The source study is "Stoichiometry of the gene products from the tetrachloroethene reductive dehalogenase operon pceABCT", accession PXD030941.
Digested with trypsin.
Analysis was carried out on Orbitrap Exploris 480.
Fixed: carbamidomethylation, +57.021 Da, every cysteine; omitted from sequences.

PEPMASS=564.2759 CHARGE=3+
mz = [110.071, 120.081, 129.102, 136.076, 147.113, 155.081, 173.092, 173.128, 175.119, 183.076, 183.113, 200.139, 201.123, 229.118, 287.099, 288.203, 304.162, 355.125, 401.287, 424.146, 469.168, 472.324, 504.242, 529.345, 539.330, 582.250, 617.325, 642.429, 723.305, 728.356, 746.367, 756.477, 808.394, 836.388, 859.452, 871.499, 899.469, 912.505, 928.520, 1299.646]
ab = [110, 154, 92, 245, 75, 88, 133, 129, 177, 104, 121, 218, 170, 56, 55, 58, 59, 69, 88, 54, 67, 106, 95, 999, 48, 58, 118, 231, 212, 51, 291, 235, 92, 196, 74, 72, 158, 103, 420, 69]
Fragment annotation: imm H 110.071 | imm F 120.081 | y1-H2O 129.102 | imm Y 136.076 | y1 147.113 | a2 201.123 | b2 229.118 | y11 1299.646
Rank 1: EVYYHTGGIYDFVK
Chance of being right: 60%
Observed mass: 1689.806 Da